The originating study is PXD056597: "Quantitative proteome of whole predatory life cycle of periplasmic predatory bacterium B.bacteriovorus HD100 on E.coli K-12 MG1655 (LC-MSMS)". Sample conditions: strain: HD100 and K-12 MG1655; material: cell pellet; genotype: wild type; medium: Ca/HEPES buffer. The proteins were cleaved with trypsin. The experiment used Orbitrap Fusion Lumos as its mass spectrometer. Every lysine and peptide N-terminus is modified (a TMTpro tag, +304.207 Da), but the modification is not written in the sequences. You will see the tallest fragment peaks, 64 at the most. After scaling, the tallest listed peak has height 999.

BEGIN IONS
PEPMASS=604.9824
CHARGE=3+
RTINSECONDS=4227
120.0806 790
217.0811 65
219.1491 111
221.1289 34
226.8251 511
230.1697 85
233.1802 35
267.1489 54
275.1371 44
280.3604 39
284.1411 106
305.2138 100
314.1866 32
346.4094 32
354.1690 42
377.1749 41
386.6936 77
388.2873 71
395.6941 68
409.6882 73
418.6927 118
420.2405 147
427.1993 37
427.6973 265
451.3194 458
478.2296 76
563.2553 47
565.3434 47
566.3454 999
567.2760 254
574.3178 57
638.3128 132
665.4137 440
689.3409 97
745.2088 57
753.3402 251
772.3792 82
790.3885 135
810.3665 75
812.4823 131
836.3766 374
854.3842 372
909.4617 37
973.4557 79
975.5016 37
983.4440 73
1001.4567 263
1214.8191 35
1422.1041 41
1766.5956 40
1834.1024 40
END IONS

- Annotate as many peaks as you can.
  120.0806,Imm-F
217.0811,int DT
305.2138,whole tag
420.2405,b1+
451.3194,y1+
566.3454,y2+
567.2760,b2+
574.3178,b3-CH4SO+
638.3128,b3+
665.4137,y3+
689.3409,b4-CH4SO+
753.3402,b4+
790.3885,b5-CH4SO+
812.4823,y4+
836.3766,b5-H2O+
854.3842,b5+
973.4557,a6+
983.4440,b6-H2O+
1001.4567,b6+

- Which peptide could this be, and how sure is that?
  {"DM[Oxidation]ADTFFVDK": "very high"}

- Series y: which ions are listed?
  y1, y2, y3 and y4.

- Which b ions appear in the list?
  b1, b2, b3, b4, b5 and b6.

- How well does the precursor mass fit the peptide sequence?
  Taking 604.9826 as the calculated m/z, the error equals -0.4 ppm.